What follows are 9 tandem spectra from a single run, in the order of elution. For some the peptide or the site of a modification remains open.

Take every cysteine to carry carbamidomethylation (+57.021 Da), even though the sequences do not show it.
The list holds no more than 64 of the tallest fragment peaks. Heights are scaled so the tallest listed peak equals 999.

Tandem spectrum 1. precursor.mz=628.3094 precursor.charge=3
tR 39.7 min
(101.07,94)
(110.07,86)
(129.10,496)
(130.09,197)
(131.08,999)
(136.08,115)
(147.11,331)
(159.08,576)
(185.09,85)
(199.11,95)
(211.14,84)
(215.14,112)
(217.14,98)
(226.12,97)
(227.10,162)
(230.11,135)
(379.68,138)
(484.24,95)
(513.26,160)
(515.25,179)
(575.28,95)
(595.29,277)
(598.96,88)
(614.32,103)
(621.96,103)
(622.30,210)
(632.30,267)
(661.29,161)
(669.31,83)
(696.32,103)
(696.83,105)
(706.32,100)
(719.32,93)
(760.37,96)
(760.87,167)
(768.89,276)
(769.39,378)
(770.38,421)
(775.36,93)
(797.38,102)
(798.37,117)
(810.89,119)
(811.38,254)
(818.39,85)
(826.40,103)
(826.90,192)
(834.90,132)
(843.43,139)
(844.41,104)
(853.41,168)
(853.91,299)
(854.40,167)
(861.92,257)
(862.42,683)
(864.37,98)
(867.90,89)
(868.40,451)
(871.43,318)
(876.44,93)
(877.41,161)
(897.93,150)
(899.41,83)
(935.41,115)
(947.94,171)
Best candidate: SAADARYEAACNRLANK with an M+2 precursor
Certainty: likely
Lower-ranked matches: SAADARYEAACNRLAN(deam)K with an M+1 precursor (long shot)
Source protein: Integrin-linked kinase-associated serine/threonine phosphatase 2C (ILKAP, Q9H0C8); Organism: Homo sapiens
Peaks accounted for under the best match:
(101.07,94) none
(110.07,86) none
(129.10,496) y(1)-H2O
(130.09,197) y(1)-NH3
(131.08,999) y(2)^2
(136.08,115) imm(Y)
(147.11,331) y(1)
(159.08,576) b(2)
(185.09,85) none
(199.11,95) none
(211.14,84) none
(215.14,112) none
(217.14,98) none
(226.12,97) none
(227.10,162) none
(230.11,135) b(3)
(379.68,138) none
(484.24,95) none
(513.26,160) none
(515.25,179) none
(575.28,95) none
(595.29,277) none
(598.96,88) none
(614.32,103) none
(621.96,103) precursor-NH3^3
(622.30,210) precursor-NH3^3 M+1
(632.30,267) none
(661.29,161) none
(669.31,83) none
(696.32,103) none
(696.83,105) none
(706.32,100) none
(719.32,93) none
(760.37,96) y(13)-NH3^2
(760.87,167) y(13)-NH3^2 M+1
(768.89,276) y(13)^2
(769.39,378) y(13)^2 M+1
(770.38,421) none
(775.36,93) b(14)^2
(797.38,102) none
(798.37,117) none
(810.89,119) b(15)^2
(811.38,254) none
(818.39,85) none
(826.40,103) y(14)^2
(826.90,192) y(14)^2 M+1
(834.90,132) none
(843.43,139) none
(844.41,104) none
(853.41,168) y(15)-NH3^2
(853.91,299) y(15)-NH3^2 M+1
(854.40,167) none
(861.92,257) y(15)^2
(862.42,683) y(15)^2 M+1
(864.37,98) b(8)
(867.90,89) b(16)^2
(868.40,451) b(16)^2 M+1
(871.43,318) none
(876.44,93) none
(877.41,161) none
(897.93,150) none
(899.41,83) none
(935.41,115) b(9)
(947.94,171) none

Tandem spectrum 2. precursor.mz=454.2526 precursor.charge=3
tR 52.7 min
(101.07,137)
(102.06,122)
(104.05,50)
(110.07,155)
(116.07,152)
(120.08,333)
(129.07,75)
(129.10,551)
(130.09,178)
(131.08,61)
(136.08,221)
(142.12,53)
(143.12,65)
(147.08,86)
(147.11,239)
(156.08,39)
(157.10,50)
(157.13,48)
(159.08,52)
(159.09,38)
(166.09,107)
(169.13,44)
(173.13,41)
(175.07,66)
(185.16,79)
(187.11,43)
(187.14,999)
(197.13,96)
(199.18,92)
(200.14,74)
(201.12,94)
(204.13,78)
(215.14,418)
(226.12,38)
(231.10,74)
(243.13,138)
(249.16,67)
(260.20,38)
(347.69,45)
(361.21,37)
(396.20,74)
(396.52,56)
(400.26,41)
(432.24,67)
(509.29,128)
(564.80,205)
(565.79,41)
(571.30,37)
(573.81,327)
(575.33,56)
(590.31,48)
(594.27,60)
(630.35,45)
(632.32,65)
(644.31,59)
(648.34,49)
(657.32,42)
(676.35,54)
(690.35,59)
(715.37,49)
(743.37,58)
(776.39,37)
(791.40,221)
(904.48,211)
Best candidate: TIEIITDRQSGK
Certainty: near certain
Lower-ranked matches: n/a
Chemical formula: C57H101N17O21; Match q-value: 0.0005; Source protein: Heterogeneous nuclear ribonucleoproteins A2/B1 (HNRNPA2B1, P22626); Organism: Homo sapiens
Peaks accounted for:
(101.07,137) imm(Q)
(102.06,122) imm(E)
(104.05,50) none
(110.07,155) none
(116.07,152) none
(120.08,333) none
(129.07,75) none
(129.10,551) y(1)-H2O
(130.09,178) y(1)-NH3
(131.08,61) none
(136.08,221) none
(142.12,53) none
(143.12,65) none
(147.08,86) none
(147.11,239) y(1)
(156.08,39) none
(157.10,50) none
(157.13,48) none
(159.08,52) none
(159.09,38) none
(166.09,107) none
(169.13,44) none
(173.13,41) none
(175.07,66) none
(185.16,79) none
(187.11,43) y(2)-NH3
(187.14,999) a(2)
(197.13,96) b(2)-H2O
(199.18,92) none
(200.14,74) none
(201.12,94) none
(204.13,78) y(2)
(215.14,418) b(2)
(226.12,38) none
(231.10,74) none
(243.13,138) IE internal
(249.16,67) none
(260.20,38) none
(347.69,45) none
(361.21,37) none
(396.20,74) y(7)^2
(396.52,56) none
(400.26,41) none
(432.24,67) none
(509.29,128) y(9)^2
(564.80,205) y(10)-H2O^2
(565.79,41) none
(571.30,37) none
(573.81,327) y(10)^2
(575.33,56) y(5)
(590.31,48) none
(594.27,60) none
(630.35,45) y(11)^2
(632.32,65) none
(644.31,59) none
(648.34,49) none
(657.32,42) none
(676.35,54) none
(690.35,59) y(6)
(715.37,49) none
(743.37,58) none
(776.39,37) none
(791.40,221) y(7)
(904.48,211) y(8)

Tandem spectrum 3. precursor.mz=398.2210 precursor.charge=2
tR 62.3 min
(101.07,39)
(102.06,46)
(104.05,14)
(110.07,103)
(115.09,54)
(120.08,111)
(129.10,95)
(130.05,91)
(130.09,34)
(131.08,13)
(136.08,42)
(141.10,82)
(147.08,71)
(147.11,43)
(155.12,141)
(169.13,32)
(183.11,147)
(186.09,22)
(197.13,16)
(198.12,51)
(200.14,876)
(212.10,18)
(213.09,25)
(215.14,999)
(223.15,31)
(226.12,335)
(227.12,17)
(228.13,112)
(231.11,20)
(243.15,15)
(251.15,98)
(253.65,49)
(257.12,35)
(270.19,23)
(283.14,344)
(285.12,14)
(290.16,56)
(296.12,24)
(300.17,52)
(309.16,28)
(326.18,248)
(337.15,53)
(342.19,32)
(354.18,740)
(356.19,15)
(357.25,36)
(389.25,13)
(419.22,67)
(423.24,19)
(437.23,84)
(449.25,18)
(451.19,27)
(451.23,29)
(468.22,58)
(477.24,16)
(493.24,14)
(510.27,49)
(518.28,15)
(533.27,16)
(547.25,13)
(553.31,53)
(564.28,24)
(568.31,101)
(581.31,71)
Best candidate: unidentified

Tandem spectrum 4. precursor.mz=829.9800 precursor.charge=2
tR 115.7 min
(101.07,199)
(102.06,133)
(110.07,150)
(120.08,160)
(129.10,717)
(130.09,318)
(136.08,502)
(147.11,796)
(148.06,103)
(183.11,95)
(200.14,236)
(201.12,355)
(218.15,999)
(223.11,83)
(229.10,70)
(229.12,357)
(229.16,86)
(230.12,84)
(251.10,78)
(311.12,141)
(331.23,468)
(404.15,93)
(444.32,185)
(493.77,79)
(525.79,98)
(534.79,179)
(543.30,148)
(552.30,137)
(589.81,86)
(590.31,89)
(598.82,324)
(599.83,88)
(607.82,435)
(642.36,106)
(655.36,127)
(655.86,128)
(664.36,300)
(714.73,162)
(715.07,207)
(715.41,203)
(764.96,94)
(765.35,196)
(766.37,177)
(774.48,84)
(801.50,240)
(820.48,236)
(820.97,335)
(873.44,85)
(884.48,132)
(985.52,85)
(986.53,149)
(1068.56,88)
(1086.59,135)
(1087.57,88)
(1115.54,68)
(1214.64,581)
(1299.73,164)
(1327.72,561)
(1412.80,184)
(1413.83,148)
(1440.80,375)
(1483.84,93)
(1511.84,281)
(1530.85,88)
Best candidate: EVIGSRLETTQLLAK with an M+1 precursor
Certainty: near certain
Lower-ranked matches: n/a
Chemical formula: C72H128N20O24; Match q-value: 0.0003; Source protein: Epimerase family protein SDR39U1 (SDR39U1, Q9NRG7); Organism: Homo sapiens
Peaks accounted for:
(101.07,199) imm(Q)
(102.06,133) a(1)
(110.07,150) none
(120.08,160) none
(129.10,717) y(1)-H2O
(130.09,318) y(1)-NH3
(136.08,502) none
(147.11,796) y(1)
(148.06,103) none
(183.11,95) none
(200.14,236) y(2)-H2O
(201.12,355) a(2)
(218.15,999) y(2)
(223.11,83) none
(229.10,70) none
(229.12,357) b(2)
(229.16,86) none
(230.12,84) none
(251.10,78) none
(311.12,141) none
(331.23,468) y(3)
(404.15,93) none
(444.32,185) y(4)
(493.77,79) none
(525.79,98) none
(534.79,179) b(10)-H2O^2
(543.30,148) none
(552.30,137) none
(589.81,86) none
(590.31,89) none
(598.82,324) b(11)-H2O^2
(599.83,88) none
(607.82,435) b(11)^2
(642.36,106) b(6)
(655.36,127) b(12)-H2O^2
(655.86,128) b(12)-H2O^2 M+1
(664.36,300) b(12)^2
(714.73,162) none
(715.07,207) none
(715.41,203) y(13)^2
(764.96,94) y(14)^2
(765.35,196) none
(766.37,177) none
(774.48,84) y(7)
(801.50,240) none
(820.48,236) precursor-H2O^2
(820.97,335) precursor-NH3^2
(873.44,85) none
(884.48,132) b(8)
(985.52,85) b(9)
(986.53,149) b(9) M+1
(1068.56,88) b(10)-H2O
(1086.59,135) b(10)
(1087.57,88) none
(1115.54,68) none
(1214.64,581) b(11)
(1299.73,164) y(12)-NH3
(1327.72,561) b(12)
(1412.80,184) y(13)-NH3
(1413.83,148) none
(1440.80,375) b(13)
(1483.84,93) a(14)
(1511.84,281) b(14)
(1530.85,88) none

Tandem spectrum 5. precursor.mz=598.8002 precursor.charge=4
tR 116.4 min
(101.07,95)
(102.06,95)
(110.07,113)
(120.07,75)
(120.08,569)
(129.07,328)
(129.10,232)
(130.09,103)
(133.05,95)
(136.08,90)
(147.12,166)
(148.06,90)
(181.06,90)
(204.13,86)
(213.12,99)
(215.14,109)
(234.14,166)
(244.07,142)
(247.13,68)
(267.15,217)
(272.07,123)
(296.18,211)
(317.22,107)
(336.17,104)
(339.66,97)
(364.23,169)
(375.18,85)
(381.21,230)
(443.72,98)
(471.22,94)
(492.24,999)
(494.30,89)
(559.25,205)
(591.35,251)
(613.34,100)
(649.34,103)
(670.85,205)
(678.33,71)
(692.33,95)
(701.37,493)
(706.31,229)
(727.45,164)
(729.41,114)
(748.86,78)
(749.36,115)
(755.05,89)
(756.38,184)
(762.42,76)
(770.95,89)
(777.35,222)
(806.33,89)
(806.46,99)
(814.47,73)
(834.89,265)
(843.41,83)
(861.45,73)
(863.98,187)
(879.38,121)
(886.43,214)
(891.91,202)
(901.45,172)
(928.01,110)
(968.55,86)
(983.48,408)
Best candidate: ECGVENIRRAESLN(deam)GNPLFSK with an M+1 precursor
Certainty: toss-up
Lower-ranked matches: ECGVENIRRAESLNGNPLFSK with an M+2 precursor (long shot); ECGVENIRRAESLNGN(deam)PLFSK with an M+1 precursor (long shot); ECGVEN(deam)IRRAESLNGNPLFSK with an M+1 precursor (long shot)
Source protein: Ferrochelatase, mitochondrial (FECH, P22830); Organism: Homo sapiens
Peaks accounted for under the best match:
(101.07,95) none
(102.06,95) none
(110.07,113) none
(120.07,75) none
(120.08,569) imm(F)
(129.07,328) none
(129.10,232) none
(130.09,103) y(1)-NH3
(133.05,95) none
(136.08,90) none
(147.12,166) y(1)
(148.06,90) none
(181.06,90) none
(204.13,86) none
(213.12,99) none
(215.14,109) none
(234.14,166) y(2)
(244.07,142) none
(247.13,68) none
(267.15,217) none
(272.07,123) b(2)-H2O
(296.18,211) y(5)^2
(317.22,107) none
(336.17,104) none
(339.66,97) none
(364.23,169) none
(375.18,85) none
(381.21,230) y(3)
(443.72,98) none
(471.22,94) none
(492.24,999) none
(494.30,89) y(4)
(559.25,205) none
(591.35,251) y(5)
(613.34,100) none
(649.34,103) y(17)^3
(670.85,205) none
(678.33,71) none
(692.33,95) b(12)-H2O^2
(701.37,493) y(19)^3
(706.31,229) none
(727.45,164) none
(729.41,114) none
(748.86,78) none
(749.36,115) b(13)-NH3^2
(755.05,89) none
(756.38,184) none
(762.42,76) y(7)
(770.95,89) none
(777.35,222) none
(806.33,89) none
(806.46,99) none
(814.47,73) none
(834.89,265) b(15)-H2O^2
(843.41,83) none
(861.45,73) none
(863.98,187) none
(879.38,121) none
(886.43,214) none
(891.91,202) b(16)-H2O^2
(901.45,172) none
(928.01,110) none
(968.55,86) none
(983.48,408) none

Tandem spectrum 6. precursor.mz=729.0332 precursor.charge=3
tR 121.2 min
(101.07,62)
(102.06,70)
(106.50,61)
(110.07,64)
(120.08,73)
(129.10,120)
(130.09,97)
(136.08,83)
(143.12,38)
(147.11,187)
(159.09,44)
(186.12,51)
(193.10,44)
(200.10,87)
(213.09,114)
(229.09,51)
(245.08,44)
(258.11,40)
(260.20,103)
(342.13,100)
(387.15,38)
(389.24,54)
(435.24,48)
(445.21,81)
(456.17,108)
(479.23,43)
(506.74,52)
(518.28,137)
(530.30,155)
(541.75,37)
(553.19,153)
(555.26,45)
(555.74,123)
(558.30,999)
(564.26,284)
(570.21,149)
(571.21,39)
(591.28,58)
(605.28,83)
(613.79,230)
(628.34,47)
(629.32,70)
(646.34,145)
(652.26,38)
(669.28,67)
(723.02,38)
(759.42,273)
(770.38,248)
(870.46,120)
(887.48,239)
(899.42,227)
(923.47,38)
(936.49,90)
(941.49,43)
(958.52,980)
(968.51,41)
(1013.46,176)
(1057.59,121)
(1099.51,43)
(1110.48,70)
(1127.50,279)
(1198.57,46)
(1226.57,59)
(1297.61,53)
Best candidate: RNSSLPDENNVAQLQEELK with an M+1 precursor
Certainty: near certain
Lower-ranked matches: n/a
Chemical formula: C90H150N28O35; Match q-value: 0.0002; Source protein: EVI5-like protein (EVI5L, Q96CN4); Organism: Homo sapiens
Peaks accounted for:
(101.07,62) imm(Q)
(102.06,70) imm(E)
(106.50,61) none
(110.07,64) none
(120.08,73) none
(129.10,120) y(1)-H2O
(130.09,97) y(1)-NH3
(136.08,83) none
(143.12,38) none
(147.11,187) y(1)
(159.09,44) none
(186.12,51) none
(193.10,44) none
(200.10,87) AQ internal
(213.09,114) PD internal
(229.09,51) NN internal
(245.08,44) DE internal
(258.11,40) QE internal
(260.20,103) y(2)
(342.13,100) PDE internal
(387.15,38) QEE internal
(389.24,54) y(3)
(435.24,48) y(7)-H2O^2
(445.21,81) b(4)
(456.17,108) PDEN internal
(479.23,43) none
(506.74,52) none
(518.28,137) y(4)
(530.30,155) a(5)
(541.75,37) none
(553.19,153) none
(555.26,45) b(10)-H2O^2
(555.74,123) b(10)-NH3^2
(558.30,999) b(5)
(564.26,284) b(10)^2
(570.21,149) PDENN internal
(571.21,39) none
(591.28,58) none
(605.28,83) b(11)-NH3^2
(613.79,230) b(11)^2
(628.34,47) y(5)-H2O
(629.32,70) y(5)-NH3
(646.34,145) y(5)
(652.26,38) none
(669.28,67) PDENNV internal
(723.02,38) none
(759.42,273) y(6)
(770.38,248) b(7)
(870.46,120) none
(887.48,239) y(7)
(899.42,227) b(8)
(923.47,38) none
(936.49,90) none
(941.49,43) y(8)-NH3
(958.52,980) y(8)
(968.51,41) none
(1013.46,176) b(9)
(1057.59,121) y(9)
(1099.51,43) a(10)
(1110.48,70) b(10)-NH3
(1127.50,279) b(10)
(1198.57,46) a(11)
(1226.57,59) b(11)
(1297.61,53) b(12)

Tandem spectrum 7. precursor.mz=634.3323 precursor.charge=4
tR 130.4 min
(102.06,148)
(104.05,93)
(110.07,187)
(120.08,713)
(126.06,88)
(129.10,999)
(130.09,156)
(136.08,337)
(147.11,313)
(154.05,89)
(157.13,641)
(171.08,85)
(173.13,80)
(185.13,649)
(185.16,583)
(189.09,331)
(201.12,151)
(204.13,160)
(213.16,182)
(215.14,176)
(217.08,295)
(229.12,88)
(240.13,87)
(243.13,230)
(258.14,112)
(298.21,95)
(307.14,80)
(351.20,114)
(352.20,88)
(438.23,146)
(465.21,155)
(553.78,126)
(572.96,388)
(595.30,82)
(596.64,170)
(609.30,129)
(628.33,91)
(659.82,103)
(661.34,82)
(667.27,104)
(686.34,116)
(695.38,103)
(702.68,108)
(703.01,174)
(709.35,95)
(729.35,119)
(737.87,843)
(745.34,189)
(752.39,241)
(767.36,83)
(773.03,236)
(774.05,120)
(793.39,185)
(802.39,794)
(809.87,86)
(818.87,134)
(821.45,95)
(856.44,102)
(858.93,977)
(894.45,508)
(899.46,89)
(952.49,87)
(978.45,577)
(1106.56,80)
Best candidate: IVTIHQEPFVYVKPTLSDGTCK with an M+2 precursor
Certainty: very likely
Lower-ranked matches: n/a
Chemical formula: C115H182N28O34S; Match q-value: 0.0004; Source protein: Glutamate receptor ionotropic, NMDA 1 (GRIN1, Q05586); Organism: Homo sapiens
Peaks accounted for:
(102.06,148) imm(E)
(104.05,93) none
(110.07,187) imm(H)
(120.08,713) imm(F)
(126.06,88) none
(129.10,999) y(1)-H2O
(130.09,156) y(1)-NH3
(136.08,337) imm(Y)
(147.11,313) y(1)
(154.05,89) none
(157.13,641) none
(171.08,85) none
(173.13,80) none
(185.13,649) none
(185.16,583) a(2)
(189.09,331) none
(201.12,151) none
(204.13,160) none
(213.16,182) b(2)
(215.14,176) none
(217.08,295) none
(229.12,88) none
(240.13,87) none
(243.13,230) none
(258.14,112) none
(298.21,95) none
(307.14,80) y(2)
(351.20,114) none
(352.20,88) TIH internal
(438.23,146) none
(465.21,155) y(4)
(553.78,126) y(10)^2
(572.96,388) none
(595.30,82) none
(596.64,170) none
(609.30,129) none
(628.33,91) none
(659.82,103) none
(661.34,82) none
(667.27,104) y(6)
(686.34,116) none
(695.38,103) none
(702.68,108) y(18)^3
(703.01,174) y(18)^3 M+1
(709.35,95) none
(729.35,119) none
(737.87,843) none
(745.34,189) none
(752.39,241) none
(767.36,83) none
(773.03,236) none
(774.05,120) none
(793.39,185) none
(802.39,794) none
(809.87,86) none
(818.87,134) none
(821.45,95) b(7)
(856.44,102) y(15)^2
(858.93,977) none
(894.45,508) none
(899.46,89) none
(952.49,87) none
(978.45,577) y(9)
(1106.56,80) y(10)

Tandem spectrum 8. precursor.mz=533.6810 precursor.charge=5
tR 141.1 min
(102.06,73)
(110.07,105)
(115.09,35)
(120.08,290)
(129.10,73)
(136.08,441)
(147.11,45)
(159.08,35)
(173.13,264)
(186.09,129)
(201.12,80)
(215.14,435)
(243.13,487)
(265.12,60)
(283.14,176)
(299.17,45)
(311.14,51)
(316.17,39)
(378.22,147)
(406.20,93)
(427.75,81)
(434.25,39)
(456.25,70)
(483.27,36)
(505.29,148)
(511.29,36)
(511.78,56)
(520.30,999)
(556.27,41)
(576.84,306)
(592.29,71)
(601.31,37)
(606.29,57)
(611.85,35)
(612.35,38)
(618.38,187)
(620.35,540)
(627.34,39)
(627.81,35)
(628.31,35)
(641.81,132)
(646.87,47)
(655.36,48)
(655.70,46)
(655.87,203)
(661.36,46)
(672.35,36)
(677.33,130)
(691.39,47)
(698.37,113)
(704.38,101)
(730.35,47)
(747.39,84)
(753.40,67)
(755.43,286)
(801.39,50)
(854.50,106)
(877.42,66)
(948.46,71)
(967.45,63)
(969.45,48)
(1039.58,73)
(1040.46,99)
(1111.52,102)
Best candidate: LEYFEERPFAAASIGQVHLARMK with an M+1 precursor
Certainty: near certain
Lower-ranked matches: n/a
Chemical formula: C121H187N33O33S; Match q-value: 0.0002; Source protein: Atypical kinase COQ8A, mitochondrial (COQ8A, Q8NI60); Organism: Homo sapiens
Peaks accounted for:
(102.06,73) imm(E)
(110.07,105) imm(H)
(115.09,35) none
(120.08,290) imm(F)
(129.10,73) y(1)-H2O
(136.08,441) imm(Y)
(147.11,45) y(1)
(159.08,35) AS internal
(173.13,264) SI-CO internal
(186.09,129) GQ internal
(201.12,80) SI internal
(215.14,435) a(2)
(243.13,487) b(2)
(265.12,60) none
(283.14,176) YF-CO internal
(299.17,45) IGQ internal
(311.14,51) YF internal
(316.17,39) PFA internal
(378.22,147) y(6)^2
(406.20,93) b(3)
(427.75,81) y(7)^2
(434.25,39) y(3)
(456.25,70) none
(483.27,36) y(8)-NH3^2
(505.29,148) y(4)
(511.29,36) none
(511.78,56) y(9)-NH3^2
(520.30,999) y(9)^2
(556.27,41) none
(576.84,306) y(10)^2
(592.29,71) none
(601.31,37) none
(606.29,57) b(9)^2
(611.85,35) none
(612.35,38) none
(618.38,187) y(5)
(620.35,540) y(11)^2
(627.34,39) none
(627.81,35) none
(628.31,35) none
(641.81,132) b(10)^2
(646.87,47) y(12)-H2O^2
(655.36,48) none
(655.70,46) none
(655.87,203) y(12)^2
(661.36,46) y(18)^3
(672.35,36) none
(677.33,130) b(11)^2
(691.39,47) y(13)^2
(698.37,113) none
(704.38,101) y(19)^3
(730.35,47) none
(747.39,84) none
(753.40,67) y(20)^3
(755.43,286) y(6)
(801.39,50) none
(854.50,106) y(7)
(877.42,66) none
(948.46,71) none
(967.45,63) b(7)
(969.45,48) none
(1039.58,73) y(9)
(1040.46,99) none
(1111.52,102) none

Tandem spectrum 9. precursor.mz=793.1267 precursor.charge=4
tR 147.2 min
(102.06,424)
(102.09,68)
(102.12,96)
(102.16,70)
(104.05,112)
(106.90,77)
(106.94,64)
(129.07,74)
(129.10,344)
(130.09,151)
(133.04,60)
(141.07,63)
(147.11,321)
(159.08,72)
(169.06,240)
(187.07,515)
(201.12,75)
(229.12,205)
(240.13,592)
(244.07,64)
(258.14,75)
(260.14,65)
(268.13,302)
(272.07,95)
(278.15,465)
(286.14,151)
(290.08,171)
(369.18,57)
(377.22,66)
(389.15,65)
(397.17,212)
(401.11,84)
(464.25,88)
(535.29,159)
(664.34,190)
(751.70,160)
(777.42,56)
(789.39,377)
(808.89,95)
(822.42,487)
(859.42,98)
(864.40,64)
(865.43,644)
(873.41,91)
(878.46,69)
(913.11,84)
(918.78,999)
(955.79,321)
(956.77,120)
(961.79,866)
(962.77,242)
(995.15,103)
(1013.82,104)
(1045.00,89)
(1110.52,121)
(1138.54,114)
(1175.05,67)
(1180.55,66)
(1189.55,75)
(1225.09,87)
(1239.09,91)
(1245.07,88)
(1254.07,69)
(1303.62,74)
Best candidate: EGVECEVINMRTIRPMDMETIEASVMK with an M+1 precursor
Certainty: near certain
Lower-ranked matches: n/a
Chemical formula: C130H222N36O45S5; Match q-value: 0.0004; Source protein: Pyruvate dehydrogenase E1 component subunit beta, mitochondrial (PDHB, P11177); Organism: Homo sapiens
Peaks accounted for:
(102.06,424) a(1)
(102.09,68) none
(102.12,96) none
(102.16,70) none
(104.05,112) imm(M)
(106.90,77) none
(106.94,64) none
(129.07,74) none
(129.10,344) y(1)-H2O
(130.09,151) y(1)-NH3
(133.04,60) imm(C(cam))
(141.07,63) none
(147.11,321) y(1)
(159.08,72) a(2)
(169.06,240) b(2)-H2O
(187.07,515) b(2)
(201.12,75) VE-CO internal
(229.12,205) VE internal
(240.13,592) none
(244.07,64) none
(258.14,75) a(3)
(260.14,65) y(2)-H2O
(268.13,302) b(3)-H2O
(272.07,95) EC-H2O internal
(278.15,465) y(2)
(286.14,151) b(3)
(290.08,171) EC internal
(369.18,57) none
(377.22,66) y(3)
(389.15,65) VEC internal
(397.17,212) b(4)-H2O
(401.11,84) none
(464.25,88) y(4)
(535.29,159) y(5)
(664.34,190) y(6)
(751.70,160) y(19)^3
(777.42,56) y(7)
(789.39,377) y(20)^3
(808.89,95) none
(822.42,487) y(21)^3
(859.42,98) none
(864.40,64) none
(865.43,644) y(22)^3
(873.41,91) none
(878.46,69) y(8)
(913.11,84) none
(918.78,999) y(23)^3
(955.79,321) none
(956.77,120) none
(961.79,866) y(24)^3
(962.77,242) none
(995.15,103) none
(1013.82,104) y(26)^3
(1045.00,89) none
(1110.52,121) none
(1138.54,114) y(10)
(1175.05,67) none
(1180.55,66) none
(1189.55,75) none
(1225.09,87) none
(1239.09,91) none
(1245.07,88) none
(1254.07,69) none
(1303.62,74) none

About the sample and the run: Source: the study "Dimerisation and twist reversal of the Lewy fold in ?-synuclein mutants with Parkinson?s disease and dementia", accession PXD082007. The analysed material came from Homo sapiens. Sample conditions: material: brain; extract: sarkosyl-insoluble fraction; method: label-free LC-MS/MS, Q Exactive Plus. Protease for the digest: trypsin. Fragmentation was done with HCD.